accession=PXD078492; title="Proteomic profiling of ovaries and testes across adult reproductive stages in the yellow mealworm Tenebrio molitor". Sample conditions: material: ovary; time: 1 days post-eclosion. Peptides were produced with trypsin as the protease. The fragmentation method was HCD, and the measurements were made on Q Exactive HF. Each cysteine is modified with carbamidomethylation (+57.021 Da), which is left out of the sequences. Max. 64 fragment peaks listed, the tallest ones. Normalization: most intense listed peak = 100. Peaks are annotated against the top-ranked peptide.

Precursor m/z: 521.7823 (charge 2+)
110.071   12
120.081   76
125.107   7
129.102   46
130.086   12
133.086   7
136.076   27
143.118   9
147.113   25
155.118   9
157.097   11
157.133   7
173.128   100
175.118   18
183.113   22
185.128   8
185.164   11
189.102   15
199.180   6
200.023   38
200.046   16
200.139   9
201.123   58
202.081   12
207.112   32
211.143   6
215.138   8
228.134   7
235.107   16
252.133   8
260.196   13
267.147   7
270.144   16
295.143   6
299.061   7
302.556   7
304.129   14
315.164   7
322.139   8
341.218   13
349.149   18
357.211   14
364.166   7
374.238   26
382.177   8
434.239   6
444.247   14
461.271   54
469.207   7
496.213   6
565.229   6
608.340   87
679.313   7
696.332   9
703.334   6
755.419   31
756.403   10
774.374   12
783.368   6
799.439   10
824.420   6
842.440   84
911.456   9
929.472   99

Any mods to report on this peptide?
No, none.

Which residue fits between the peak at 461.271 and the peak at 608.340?
Measured gap 147.069 versus residue mass 147.068: a match to phenylalanine (F).

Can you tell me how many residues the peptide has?
Peptide length = 9 residues.

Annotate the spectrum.
a2 = 173.128 | y8 = 929.472 | y5 = 608.340 | y7 = 842.440 | imm(F) = 120.081 | b2 = 201.123 | y4 = 461.271 | y1-H2O = 129.102 | int(SF-CO) = 207.112 | y3 = 374.238 | y1 = 147.113 | b2-H2O = 183.113 | int(FSN) = 349.149 | b3-H2O = 270.144 | int(SF) = 235.107 | y4-NH3 = 444.247 | int(SSF-H2O) = 304.129 | y3-NH3 = 357.211 | y2 = 260.196 | int(SN) = 202.081 | y1-NH3 = 130.086 | y8-H2O = 911.456 | int(NL-CO) = 200.139 | int(SFF) = 382.177 | int(SSF) = 322.139 | int(SNL) = 315.164 | int(FF-CO) = 267.147 | int(SSFF) = 469.207 | int(SFF-H2O) = 364.166 | int(NL) = 228.134 | b7 = 783.368 | int(FF) = 295.143

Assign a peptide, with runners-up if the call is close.
ISSFFSNLK, firm, 99%

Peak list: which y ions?
y1, y2, y3, y4, y5, y7 and y8.

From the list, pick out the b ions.
b2 and b7.

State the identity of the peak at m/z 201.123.
Identity of m/z 201.123: b2 - the first 2 residues (IS), charge 1+.